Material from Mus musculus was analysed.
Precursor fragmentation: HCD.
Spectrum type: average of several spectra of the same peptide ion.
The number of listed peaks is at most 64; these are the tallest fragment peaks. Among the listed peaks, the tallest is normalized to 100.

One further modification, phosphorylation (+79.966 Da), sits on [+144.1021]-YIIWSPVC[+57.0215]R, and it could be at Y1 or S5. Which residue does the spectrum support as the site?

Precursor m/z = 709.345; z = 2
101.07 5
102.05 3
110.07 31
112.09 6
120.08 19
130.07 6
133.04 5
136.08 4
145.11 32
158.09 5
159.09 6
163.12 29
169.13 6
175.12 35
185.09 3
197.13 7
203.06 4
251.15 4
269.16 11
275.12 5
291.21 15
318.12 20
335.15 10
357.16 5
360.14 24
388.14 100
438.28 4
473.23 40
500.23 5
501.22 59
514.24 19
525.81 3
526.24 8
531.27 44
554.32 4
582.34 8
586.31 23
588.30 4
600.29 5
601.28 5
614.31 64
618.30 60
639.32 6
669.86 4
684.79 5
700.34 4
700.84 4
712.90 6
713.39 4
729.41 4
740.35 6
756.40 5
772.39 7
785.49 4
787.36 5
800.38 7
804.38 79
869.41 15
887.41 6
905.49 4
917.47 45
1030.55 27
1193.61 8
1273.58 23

The evidence from b_1 at 388.14, b_3 at 614.31 and y_6 at 804.38 fits Y1 and not S5. The modification is on Y1: [+144.1021]-Y[+79.9663]IIWSPVC[+57.0215]R.

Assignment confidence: very high, 99%
Assignments:
- 112.09: Imm-R-17
- 133.04: Imm-C(cam)
- 136.08: Imm-Y
- 145.11: whole tag
- 158.09: y_1-17
- 159.09: Imm-W
- 169.13: int(PV-28)
- 175.12: y_1
- 185.09: int(SP)
- 197.13: int(PV)
- 318.12: y_2-17
- 335.15: y_2
- 357.16: int(PVC[+57.0215])
- 360.14: a_1
- 388.14: b_1
- 473.23: a_2
- 501.22: b_2
- 514.24: y_4-17
- 531.27: y_4
- 586.31: a_3
- 600.29: y_5-18
- 601.28: y_5-17
- 614.31: b_3
- 618.30: y_5
- 700.34: precursor-18^2+
- 700.84: precursor-18^2+ isotope
- 772.39: a_4
- 800.38: b_4
- 804.38: y_6
- 869.41: b_5-18
- 887.41: b_5
- 917.47: y_7
- 1030.55: y_8